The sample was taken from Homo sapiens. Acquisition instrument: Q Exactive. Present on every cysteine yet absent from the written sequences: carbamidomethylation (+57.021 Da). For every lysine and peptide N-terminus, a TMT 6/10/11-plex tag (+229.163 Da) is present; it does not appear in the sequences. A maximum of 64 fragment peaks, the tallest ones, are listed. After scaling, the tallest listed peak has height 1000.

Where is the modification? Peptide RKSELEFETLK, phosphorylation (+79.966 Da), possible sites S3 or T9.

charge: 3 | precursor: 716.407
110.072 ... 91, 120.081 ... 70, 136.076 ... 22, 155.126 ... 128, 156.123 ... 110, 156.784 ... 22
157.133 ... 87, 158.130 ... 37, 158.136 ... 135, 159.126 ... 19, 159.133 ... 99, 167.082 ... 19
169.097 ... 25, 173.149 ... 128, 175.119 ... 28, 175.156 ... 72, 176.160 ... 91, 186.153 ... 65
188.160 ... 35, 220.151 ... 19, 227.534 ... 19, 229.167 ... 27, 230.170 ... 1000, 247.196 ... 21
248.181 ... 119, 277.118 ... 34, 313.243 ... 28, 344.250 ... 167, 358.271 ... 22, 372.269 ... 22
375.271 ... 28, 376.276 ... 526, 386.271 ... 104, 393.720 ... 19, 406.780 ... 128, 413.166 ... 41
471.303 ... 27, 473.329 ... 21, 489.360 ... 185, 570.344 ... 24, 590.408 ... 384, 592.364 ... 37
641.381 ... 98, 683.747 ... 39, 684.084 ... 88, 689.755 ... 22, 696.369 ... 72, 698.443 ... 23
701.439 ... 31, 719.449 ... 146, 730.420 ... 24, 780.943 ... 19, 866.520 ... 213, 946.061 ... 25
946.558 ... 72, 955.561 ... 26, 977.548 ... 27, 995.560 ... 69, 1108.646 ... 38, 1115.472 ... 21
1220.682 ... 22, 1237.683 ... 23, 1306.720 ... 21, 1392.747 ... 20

The position is S3, as in RKS[Phospho]ELEFETLK. Putting the modification on S3 matches y3 at 590.408, y4 at 719.449 and y5 at 866.520; putting it on T9 does not.

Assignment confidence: near certain
Assigned peaks: cleaved tag (230.17), y1 (376.28), y3 (590.41), y5 (866.52), y2 (489.36), y4 (719.45), b3-98^2+ (406.78), b1 (386.27), parent-98^3+ iso1 (684.08), immonium F (120.08), y6 (995.56), parent-98^3+ (683.75), y7 (1108.65), b6-98^2+ (592.36), int EF (277.12), y4-18 (701.44), y6-18 (977.55), b4-98^2+ (471.30), b8-98^2+ (730.42), y8 (1237.68), b2^2+ (372.27), y1-18 (358.27), y9-98 (1306.72), b9-98^2+ (780.94)